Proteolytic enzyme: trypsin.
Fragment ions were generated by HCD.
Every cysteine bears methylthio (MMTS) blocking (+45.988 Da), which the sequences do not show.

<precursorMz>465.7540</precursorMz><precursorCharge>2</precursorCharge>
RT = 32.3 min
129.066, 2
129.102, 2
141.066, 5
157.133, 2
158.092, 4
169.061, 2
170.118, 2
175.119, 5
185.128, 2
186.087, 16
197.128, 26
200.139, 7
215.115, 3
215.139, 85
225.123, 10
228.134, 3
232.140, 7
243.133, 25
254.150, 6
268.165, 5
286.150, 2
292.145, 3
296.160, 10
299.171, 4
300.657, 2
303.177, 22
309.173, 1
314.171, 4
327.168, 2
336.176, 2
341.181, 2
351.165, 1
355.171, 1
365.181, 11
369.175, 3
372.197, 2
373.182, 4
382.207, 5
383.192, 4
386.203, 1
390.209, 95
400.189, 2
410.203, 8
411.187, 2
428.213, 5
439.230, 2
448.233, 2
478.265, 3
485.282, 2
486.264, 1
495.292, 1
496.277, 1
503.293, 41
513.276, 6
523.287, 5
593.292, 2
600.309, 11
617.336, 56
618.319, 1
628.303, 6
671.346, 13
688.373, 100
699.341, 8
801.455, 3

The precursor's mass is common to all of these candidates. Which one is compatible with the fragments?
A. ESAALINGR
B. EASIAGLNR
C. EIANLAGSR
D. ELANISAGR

D, peptide ELANISAGR.

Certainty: 99%
Fragment annotation:
ion	m/z
y_1	175.119
y_2	232.140
y_3	303.177
y_4	390.209
y_5	503.293
y_6	617.336
y_6^2+	309.173
y_7	688.373
y_8	801.455
b_2	243.133
b_3	314.171
b_4	428.213
y_1-NH3	158.092
y_2-NH3	215.115
y_3-NH3	286.150
y_4-H2O	372.197
y_4-NH3	373.182
y_5-H2O	485.282
y_5-NH3	486.264
y_6-NH3	600.309
y_6-NH3^2+	300.657
y_7-NH3	671.346
y_7-NH3^2+	336.176
b_2-H2O	225.123
b_3-H2O	296.160
b_4-H2O	410.203
b_4-NH3	411.187
b_5-H2O	523.287
a_2	215.139
AG internal	129.066
LA-CO internal	157.133
LA internal	185.128
AN internal	186.087
NI-CO internal	200.139
NI internal	228.134
LAN internal	299.171
ANIS internal	386.203